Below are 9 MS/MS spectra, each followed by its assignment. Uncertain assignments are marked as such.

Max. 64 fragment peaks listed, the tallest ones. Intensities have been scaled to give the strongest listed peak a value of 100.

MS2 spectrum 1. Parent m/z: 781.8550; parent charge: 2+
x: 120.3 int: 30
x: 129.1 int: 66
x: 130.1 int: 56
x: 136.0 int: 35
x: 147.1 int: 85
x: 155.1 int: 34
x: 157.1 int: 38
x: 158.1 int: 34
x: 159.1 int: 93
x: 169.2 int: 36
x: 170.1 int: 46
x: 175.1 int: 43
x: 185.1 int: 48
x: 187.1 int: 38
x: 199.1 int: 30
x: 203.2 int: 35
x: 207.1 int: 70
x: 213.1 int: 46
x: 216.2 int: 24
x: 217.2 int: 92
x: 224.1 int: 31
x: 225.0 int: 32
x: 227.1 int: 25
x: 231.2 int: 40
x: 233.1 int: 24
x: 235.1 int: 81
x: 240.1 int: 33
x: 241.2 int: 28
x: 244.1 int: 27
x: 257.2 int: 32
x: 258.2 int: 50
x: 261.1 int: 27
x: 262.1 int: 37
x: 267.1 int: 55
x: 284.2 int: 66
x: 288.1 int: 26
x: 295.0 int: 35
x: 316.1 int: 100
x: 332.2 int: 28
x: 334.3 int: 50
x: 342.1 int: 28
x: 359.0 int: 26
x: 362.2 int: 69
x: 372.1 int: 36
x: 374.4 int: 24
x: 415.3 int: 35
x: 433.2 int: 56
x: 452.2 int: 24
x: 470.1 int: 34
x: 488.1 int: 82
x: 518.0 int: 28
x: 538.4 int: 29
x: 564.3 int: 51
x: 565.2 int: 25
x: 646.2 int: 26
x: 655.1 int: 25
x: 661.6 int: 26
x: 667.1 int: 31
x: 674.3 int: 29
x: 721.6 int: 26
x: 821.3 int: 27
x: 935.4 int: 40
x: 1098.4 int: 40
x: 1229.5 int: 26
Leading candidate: KTEEAT[Phospho]RS[Phospho]GAKPK
Confidence: 0.90
Alternative assignments: nothing close
Peak assignments: 129.1 = y1-18, 147.1 = y1, 213.1 = b2-17, 227.1 = y2-17, 244.1 = y2, 334.3 = y6^2+, 342.1 = b3-17, 359.0 = b3, 372.1 = y3, 488.1 = b4, 538.4 = y9^2+

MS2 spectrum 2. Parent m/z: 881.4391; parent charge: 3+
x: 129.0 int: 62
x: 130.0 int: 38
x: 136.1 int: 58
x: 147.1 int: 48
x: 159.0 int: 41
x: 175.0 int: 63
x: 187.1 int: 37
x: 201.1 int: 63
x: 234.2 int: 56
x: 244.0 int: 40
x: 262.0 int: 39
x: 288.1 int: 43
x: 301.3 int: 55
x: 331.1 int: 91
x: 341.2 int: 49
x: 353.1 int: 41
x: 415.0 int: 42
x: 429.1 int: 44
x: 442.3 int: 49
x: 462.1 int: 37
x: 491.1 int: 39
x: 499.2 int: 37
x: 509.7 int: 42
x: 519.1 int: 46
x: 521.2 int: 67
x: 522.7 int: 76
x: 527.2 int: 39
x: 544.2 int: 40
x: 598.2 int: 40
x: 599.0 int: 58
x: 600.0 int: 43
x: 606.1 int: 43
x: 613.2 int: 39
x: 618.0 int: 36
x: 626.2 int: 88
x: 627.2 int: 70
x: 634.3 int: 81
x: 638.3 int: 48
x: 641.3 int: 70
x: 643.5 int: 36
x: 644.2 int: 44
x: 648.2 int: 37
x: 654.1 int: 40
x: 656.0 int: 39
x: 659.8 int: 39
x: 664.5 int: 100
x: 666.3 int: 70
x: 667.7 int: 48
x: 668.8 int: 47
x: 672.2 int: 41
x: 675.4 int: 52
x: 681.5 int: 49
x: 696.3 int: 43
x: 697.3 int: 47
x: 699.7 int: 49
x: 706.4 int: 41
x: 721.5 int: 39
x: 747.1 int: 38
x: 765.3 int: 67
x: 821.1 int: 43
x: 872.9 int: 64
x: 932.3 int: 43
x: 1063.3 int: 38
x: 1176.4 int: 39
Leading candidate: no peptide assigned

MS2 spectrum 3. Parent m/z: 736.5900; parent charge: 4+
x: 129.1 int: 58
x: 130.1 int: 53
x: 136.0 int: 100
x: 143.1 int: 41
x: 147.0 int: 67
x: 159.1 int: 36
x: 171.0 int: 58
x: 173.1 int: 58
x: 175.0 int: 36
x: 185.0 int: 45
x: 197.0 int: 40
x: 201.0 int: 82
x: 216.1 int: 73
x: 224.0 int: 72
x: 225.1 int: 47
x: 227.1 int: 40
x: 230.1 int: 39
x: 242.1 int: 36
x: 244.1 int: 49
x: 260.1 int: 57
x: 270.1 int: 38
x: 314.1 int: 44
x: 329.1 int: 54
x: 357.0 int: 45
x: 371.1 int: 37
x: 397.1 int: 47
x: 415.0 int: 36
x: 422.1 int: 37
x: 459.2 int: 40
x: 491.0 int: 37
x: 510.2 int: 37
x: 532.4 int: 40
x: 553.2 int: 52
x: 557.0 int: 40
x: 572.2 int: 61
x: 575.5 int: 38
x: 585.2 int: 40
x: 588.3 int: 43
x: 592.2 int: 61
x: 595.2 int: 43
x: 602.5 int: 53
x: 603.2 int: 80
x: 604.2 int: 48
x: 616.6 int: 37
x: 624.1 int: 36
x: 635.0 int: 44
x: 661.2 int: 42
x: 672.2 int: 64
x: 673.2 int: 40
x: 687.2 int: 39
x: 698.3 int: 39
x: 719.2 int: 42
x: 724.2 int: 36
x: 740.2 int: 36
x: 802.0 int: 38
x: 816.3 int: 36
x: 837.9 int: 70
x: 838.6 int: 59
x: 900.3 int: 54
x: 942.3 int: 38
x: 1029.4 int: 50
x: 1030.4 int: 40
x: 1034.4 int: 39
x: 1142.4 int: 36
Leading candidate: not identified

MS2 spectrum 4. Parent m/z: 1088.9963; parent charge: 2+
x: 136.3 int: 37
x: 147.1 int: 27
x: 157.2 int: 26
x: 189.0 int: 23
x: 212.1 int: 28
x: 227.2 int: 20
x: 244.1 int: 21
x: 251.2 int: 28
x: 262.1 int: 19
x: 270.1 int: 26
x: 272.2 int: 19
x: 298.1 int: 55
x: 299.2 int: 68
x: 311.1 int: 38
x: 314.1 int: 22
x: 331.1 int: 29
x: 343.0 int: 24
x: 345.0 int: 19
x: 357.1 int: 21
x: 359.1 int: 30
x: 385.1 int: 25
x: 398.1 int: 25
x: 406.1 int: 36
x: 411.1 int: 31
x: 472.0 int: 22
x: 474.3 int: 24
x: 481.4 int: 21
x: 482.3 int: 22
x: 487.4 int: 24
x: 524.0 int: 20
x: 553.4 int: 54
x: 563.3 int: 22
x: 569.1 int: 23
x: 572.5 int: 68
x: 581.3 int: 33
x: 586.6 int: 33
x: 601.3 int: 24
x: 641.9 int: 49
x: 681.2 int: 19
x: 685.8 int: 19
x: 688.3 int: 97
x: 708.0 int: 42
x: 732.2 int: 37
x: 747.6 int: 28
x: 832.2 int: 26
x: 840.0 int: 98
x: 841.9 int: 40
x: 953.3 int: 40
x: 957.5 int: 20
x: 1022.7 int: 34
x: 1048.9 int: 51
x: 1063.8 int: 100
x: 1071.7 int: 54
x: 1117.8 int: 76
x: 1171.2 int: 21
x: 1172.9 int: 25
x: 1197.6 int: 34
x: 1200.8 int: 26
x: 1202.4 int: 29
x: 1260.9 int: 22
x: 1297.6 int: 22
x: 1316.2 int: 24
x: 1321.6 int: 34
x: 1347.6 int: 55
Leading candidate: no reliable match

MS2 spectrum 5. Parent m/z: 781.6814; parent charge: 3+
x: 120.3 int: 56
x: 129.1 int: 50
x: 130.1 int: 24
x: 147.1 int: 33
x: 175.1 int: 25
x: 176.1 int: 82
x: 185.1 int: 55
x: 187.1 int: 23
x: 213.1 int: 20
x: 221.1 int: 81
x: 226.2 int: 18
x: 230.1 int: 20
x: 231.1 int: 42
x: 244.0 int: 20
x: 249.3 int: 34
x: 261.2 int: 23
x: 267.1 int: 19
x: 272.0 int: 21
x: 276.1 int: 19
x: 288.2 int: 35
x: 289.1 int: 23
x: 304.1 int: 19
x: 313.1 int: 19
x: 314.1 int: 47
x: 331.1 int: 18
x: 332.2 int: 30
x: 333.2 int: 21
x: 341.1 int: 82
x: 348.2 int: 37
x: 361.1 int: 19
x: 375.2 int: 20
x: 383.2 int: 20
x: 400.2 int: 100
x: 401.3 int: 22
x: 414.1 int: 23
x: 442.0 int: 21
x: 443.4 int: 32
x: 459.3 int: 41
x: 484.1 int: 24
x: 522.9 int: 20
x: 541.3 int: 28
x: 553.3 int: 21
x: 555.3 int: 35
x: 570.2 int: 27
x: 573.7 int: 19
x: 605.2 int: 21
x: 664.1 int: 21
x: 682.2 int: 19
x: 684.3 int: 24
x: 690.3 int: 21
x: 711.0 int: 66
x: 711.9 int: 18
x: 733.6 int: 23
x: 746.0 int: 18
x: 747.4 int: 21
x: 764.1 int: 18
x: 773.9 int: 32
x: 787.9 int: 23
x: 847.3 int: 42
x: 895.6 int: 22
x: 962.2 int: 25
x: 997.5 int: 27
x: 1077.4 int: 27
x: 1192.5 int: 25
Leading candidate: no confident match

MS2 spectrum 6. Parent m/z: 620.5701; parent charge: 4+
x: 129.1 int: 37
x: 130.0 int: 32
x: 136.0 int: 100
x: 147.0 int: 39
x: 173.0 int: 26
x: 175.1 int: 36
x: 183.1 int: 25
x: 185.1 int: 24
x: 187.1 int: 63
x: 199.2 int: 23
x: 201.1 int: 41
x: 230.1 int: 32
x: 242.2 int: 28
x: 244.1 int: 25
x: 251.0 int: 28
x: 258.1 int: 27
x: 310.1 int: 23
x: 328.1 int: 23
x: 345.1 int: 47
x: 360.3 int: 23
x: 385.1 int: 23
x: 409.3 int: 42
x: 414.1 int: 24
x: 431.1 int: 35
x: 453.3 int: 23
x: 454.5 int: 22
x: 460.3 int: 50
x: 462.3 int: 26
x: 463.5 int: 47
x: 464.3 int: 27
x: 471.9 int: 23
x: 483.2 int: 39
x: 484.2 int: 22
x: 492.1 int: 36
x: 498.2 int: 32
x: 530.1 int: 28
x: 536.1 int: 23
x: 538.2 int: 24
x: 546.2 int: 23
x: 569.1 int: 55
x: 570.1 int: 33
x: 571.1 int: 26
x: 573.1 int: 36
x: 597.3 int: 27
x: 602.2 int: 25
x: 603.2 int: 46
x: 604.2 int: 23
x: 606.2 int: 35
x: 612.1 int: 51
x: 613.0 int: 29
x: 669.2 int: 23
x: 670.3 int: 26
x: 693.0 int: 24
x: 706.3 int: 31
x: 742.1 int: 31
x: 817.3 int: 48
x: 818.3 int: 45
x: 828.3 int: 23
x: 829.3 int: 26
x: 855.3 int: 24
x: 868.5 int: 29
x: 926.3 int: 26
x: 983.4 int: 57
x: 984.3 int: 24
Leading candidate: LSLSAFSHVPVS[Phospho]IRSEEGELLK at M+1
Confidence: 0.40
Alternative assignments: LSLSAFSHVPVSIRS[Phospho]EEGELLK at M+1 (0.20); LSLSAFS[Phospho]HVPVSIRSEEGELLK at M+1 (0.15); LSLS[Phospho]AFSHVPVSIRSEEGELLK at M+1 (0.15)
The doubt is over which residue is modified.
Peak assignments, assuming the first: 129.1 = y1-18, 147.0 = y1, 173.0 = a2, 183.1 = b2-18, 187.1 = y3^2+, 201.1 = b2, 242.2 = y2-18, 409.3 = y7^2+, 471.9 = b9^2+, 546.2 = y14^3+, 706.3 = b7, 817.3 = y7

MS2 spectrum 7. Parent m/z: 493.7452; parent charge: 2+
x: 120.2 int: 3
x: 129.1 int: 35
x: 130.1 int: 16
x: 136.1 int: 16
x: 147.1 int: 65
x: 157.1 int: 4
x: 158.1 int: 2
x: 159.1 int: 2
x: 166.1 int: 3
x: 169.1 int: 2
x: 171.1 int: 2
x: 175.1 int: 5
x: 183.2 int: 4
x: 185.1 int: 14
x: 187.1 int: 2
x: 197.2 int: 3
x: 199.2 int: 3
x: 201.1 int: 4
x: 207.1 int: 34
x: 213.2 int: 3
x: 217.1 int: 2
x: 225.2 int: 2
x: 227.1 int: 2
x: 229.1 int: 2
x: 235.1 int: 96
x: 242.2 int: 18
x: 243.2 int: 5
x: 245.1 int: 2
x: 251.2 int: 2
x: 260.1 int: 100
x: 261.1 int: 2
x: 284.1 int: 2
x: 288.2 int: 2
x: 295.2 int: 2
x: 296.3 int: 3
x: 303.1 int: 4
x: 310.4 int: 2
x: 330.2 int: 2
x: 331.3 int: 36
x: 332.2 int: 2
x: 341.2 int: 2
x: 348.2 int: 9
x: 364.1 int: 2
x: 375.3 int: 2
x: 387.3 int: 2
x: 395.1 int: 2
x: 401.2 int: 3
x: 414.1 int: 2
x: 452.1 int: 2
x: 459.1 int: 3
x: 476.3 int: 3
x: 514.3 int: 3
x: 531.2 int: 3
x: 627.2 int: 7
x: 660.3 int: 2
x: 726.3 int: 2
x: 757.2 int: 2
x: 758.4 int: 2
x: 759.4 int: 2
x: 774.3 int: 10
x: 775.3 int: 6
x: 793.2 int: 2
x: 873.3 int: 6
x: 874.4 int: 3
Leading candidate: no peptide assigned

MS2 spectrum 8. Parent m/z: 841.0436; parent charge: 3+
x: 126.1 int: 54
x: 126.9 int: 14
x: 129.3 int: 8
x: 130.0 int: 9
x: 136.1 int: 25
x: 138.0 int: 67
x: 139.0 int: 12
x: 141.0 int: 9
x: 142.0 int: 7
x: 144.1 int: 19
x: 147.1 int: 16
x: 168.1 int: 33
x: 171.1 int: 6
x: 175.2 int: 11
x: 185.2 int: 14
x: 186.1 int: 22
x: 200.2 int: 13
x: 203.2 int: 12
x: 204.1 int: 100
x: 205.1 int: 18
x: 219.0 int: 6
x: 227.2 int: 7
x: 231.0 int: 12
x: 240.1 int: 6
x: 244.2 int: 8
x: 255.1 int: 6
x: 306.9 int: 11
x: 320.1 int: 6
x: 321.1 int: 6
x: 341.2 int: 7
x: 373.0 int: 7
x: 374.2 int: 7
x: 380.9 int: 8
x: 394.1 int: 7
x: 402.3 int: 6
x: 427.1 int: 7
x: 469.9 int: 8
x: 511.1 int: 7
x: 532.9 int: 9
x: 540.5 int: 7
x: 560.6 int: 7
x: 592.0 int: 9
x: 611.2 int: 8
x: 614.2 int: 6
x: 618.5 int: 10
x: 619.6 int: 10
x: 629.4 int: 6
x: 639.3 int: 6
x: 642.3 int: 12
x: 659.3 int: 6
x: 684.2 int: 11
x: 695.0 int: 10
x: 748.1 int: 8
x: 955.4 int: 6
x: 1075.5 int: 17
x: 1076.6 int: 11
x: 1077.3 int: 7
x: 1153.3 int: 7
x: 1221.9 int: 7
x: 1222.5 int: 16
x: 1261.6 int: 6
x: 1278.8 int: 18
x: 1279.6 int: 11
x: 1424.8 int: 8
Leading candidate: unidentified

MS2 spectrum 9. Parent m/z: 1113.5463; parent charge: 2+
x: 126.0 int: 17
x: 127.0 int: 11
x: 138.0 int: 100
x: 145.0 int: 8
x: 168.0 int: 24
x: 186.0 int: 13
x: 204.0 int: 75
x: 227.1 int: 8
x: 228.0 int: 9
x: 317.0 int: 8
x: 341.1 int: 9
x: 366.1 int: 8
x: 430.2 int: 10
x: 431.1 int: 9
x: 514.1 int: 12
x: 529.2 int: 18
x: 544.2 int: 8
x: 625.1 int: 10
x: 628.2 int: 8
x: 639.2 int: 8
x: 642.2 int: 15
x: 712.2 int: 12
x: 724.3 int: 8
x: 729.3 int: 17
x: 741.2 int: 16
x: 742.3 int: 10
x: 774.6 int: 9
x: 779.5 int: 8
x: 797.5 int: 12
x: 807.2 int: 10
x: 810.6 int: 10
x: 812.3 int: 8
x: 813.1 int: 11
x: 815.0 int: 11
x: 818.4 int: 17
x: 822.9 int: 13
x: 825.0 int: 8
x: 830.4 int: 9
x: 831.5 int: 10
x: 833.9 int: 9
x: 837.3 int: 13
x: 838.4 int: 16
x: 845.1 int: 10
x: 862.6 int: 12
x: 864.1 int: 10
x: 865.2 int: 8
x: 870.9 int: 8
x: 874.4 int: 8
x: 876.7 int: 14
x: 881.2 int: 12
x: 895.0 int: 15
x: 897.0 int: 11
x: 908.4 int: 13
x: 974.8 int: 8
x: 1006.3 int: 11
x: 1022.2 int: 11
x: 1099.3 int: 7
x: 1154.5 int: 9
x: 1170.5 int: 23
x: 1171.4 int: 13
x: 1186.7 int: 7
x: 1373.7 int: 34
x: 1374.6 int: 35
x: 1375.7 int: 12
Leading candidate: none found

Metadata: Source species: Mus musculus. Spectrometer: Orbitrap Fusion Lumos. MS2 resolution: low (0.5 m/z tolerance).